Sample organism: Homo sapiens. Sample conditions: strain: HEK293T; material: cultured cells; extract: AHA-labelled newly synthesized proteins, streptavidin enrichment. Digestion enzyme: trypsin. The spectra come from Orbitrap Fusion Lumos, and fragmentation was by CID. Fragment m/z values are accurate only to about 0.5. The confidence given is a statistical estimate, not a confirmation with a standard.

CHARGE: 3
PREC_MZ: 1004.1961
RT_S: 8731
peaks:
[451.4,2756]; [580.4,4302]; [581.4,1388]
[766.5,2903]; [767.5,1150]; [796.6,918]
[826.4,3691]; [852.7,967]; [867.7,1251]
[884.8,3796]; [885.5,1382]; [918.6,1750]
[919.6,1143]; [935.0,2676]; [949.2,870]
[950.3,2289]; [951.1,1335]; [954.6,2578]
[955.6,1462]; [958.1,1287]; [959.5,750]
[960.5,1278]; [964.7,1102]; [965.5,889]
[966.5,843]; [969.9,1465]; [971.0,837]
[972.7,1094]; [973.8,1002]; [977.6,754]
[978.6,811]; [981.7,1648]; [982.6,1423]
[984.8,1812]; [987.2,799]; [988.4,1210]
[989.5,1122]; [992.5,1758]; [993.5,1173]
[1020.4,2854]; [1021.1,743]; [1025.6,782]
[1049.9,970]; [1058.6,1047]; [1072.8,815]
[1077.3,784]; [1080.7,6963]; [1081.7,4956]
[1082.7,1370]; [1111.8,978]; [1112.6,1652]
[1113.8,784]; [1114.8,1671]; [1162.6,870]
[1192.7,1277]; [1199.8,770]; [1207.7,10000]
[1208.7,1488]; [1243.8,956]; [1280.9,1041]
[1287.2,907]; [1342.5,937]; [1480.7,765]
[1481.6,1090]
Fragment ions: 451.4 y1; 580.4 y2; 766.5 y3; 867.7 y4; 954.6 y5; 1025.6 y6; 1112.6 y7; 1243.8 y8; 852.7 b5; 981.7 b6; 1080.7 b7; 884.8 b14 2+; 950.3 b15 2+; 1072.8 b18 2+; 1280.9 b21 2+; 984.8 b16-H2O 2+; 581.4 y2 isotope; 767.5 y3 isotope; 955.6 y5 isotope; 1081.7 b7 isotope; 1113.8 y7 isotope
Top candidate: [TMTpro]-YSALIEVPDGFTAVMSASTWEK[TMTpro]
Certainty: very strong, 99%
Modified residues: a TMTpro tag on the N-terminus and a TMTpro tag on K22
Chemical formula: C125[13C]14H214N26[15N]4O41S
Calculated mass: 3009.5655 Da
Error: +0.3 ppm
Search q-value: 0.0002
Source protein: Aminopeptidase B (RNPEP, Q9H4A4)
Position in protein: 191-212
Species: Homo sapiens
Observed mass: 3009.566 Da
Order not fixed by the main ion series: Y1-I5, P8-V14